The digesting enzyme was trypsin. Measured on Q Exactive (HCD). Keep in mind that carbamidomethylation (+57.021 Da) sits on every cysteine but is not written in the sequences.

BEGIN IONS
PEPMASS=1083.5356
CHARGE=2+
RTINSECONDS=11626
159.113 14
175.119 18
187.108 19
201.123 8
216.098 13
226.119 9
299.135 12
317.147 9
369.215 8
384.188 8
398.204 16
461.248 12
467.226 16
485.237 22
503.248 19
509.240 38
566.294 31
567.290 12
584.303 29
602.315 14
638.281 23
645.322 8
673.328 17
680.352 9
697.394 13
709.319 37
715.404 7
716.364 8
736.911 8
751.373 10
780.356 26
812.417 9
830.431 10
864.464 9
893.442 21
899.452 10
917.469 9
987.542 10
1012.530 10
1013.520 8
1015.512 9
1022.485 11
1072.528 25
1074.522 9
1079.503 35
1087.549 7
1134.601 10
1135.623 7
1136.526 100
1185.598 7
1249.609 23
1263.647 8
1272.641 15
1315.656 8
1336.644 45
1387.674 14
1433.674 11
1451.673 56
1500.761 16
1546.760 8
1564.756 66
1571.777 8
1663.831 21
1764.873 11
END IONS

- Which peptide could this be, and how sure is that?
  #1 SVSQTVLDSLGGELAAEGGM(ox)TK, near certain

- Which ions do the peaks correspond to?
  1136.53 [y12], 1564.76 [y16], 1451.67 [y15], 1336.64 [y14], 509.24 [y5], 709.32 [y7], 1079.50 [y11], 584.30 [b6-H2O], 780.36 [y8], 1072.53 [y12-CH4SO], 1249.61 [y13], 638.28 [y6], 485.24 [b5-H2O], 893.44 [y9], 1663.83 [y17], 187.11 [b2], 503.25 [b5], 1500.76 [y16-CH4SO], 1272.64 [y14-CH4SO], 602.32 [b6], 159.11 [a2], 1387.67 [y15-CH4SO], 216.10 [int SQ], 697.39 [b7-H2O], 299.14 [int SQT-H2O], 1022.49 [y10], 1764.87 [y18], 1433.67 [y15-H2O], 899.45 [b9-H2O], 830.43 [b8], 1012.53 [b10-H2O], 1074.52 [precursor-H2O++], 812.42 [b8-H2O], 317.15 [int SQT], 1015.51 [y11-CH4SO], 645.32 [y7-CH4SO], 384.19 [b4-H2O], 716.36 [y8-CH4SO], 201.12 [int TV], 1013.52 [b10-NH3], 715.40 [b7]

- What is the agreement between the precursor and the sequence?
  The mass error is +2.1 ppm, as the calculated m/z is 1083.5334.

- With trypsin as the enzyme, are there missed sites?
  It has none.

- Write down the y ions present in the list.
  y5, y6, y7, y8, y9, y10, y11, y12, y13, y14, y15, y16, y17 and y18.

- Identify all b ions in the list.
  b2, b5, b6, b7 and b8.